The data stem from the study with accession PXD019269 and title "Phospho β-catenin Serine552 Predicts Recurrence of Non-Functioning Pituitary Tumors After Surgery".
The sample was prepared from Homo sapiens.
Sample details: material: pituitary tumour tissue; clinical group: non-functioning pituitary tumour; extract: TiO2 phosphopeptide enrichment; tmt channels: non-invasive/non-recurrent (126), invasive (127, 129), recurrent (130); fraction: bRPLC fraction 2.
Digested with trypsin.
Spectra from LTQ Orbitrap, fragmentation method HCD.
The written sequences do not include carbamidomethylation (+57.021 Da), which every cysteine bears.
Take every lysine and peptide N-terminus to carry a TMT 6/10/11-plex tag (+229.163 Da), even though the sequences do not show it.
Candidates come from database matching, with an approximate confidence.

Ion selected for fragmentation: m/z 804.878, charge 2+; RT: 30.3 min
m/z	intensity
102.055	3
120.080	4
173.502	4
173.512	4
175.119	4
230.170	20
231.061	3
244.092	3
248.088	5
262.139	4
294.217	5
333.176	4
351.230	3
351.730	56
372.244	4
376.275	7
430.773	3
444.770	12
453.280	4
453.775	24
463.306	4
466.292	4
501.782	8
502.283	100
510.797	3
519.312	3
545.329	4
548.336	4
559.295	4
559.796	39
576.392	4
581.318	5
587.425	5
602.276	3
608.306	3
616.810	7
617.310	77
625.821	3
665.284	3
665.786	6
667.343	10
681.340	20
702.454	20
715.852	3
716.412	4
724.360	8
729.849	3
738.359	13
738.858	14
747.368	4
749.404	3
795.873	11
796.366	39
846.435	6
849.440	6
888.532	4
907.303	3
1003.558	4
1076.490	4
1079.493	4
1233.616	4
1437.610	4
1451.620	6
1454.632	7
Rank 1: KDWDDDQND (99%)
Elemental formula: C62[13C]8H103N15[15N]2O26; Theoretical neutral mass: 1607.7469 Da; Matched intensity: 58%; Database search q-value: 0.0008; Source protein: T-complex protein 1 subunit theta (CCT8, P50990); Position in protein: 540-548; Neutral mass: 1607.741 Da; Order not fixed by the main ion series: none
Fragment ions:
102.055	3	n/a
120.080	4	n/a
173.502	4	n/a
173.512	4	n/a
175.119	4	n/a
230.170	20	intact tag
231.061	3	y(2)-NH3
244.092	3	int. DQ
248.088	5	y(2)
262.139	4	n/a
294.217	5	n/a
333.176	4	n/a
351.230	3	n/a
351.730	56	n/a
372.244	4	n/a
376.275	7	n/a
430.773	3	n/a
444.770	12	n/a
453.280	4	n/a
453.775	24	n/a
463.306	4	n/a
466.292	4	n/a
501.782	8	n/a
502.283	100	b(4) 2+
510.797	3	n/a
519.312	3	n/a
545.329	4	n/a
548.336	4	n/a
559.295	4	n/a
559.796	39	b(5) 2+
576.392	4	n/a
581.318	5	n/a
587.425	5	b(1)
602.276	3	n/a
608.306	3	b(6)-H2O 2+
616.810	7	n/a
617.310	77	b(6) 2+
625.821	3	n/a
665.284	3	n/a
665.786	6	n/a
667.343	10	n/a
681.340	20	b(7) 2+
702.454	20	b(2)
715.852	3	n/a
716.412	4	n/a
724.360	8	n/a
729.849	3	b(8)-NH3 2+
738.359	13	b(8) 2+
738.858	14	b(8) 2+ M+1
747.368	4	n/a
749.404	3	n/a
795.873	11	precursor-H2O 2+
796.366	39	precursor-NH3 2+
846.435	6	n/a
849.440	6	n/a
888.532	4	b(3)
907.303	3	y(7)
1003.558	4	b(4)
1076.490	4	n/a
1079.493	4	n/a
1233.616	4	b(6)
1437.610	4	n/a
1451.620	6	n/a
1454.632	7	n/a